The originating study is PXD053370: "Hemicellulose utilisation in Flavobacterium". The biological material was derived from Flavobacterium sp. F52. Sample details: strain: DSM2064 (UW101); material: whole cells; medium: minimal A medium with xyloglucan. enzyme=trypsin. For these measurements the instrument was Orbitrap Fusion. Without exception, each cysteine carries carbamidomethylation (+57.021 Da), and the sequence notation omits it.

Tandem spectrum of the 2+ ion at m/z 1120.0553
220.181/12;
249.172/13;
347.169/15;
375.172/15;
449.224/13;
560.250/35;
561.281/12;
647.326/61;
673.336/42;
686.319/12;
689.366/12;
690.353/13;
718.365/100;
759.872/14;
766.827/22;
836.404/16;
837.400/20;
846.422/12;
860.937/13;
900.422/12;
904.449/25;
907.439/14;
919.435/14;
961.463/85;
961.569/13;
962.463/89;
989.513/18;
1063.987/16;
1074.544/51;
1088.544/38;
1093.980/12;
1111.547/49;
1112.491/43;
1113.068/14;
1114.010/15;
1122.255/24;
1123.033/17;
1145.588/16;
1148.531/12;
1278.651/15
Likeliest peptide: M[Oxidation]NIGQIYETVLGWAGMNLGR
Conf.: 99%
Mods: oxidation on M1 | Monoisotopic mass: 2238.0925 Da | Precursor error: +1.6 ppm | Intensity explained: 60% | Backbone bonds with an ion: 10 of 19 | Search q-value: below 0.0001 | Protein: DNA-directed RNA polymerase subunit beta (rpoB, A0A444W1D3) | Location: 1090-1109 | Order taken from the database: M1-N2, G4-Q5, E8-V10, G15-R20
What each peak is: a3 (347.17), b3 (375.17), b5 (560.25), y6 (647.33), b6 (673.34), y7 (718.37), b7 (836.40), y8 (904.45), y9 (961.46), y9 isotope (962.46), y18^2 (989.51), y10 (1074.54), parent-17^2 (1111.55), b10-17 (1148.53), b11 (1278.65)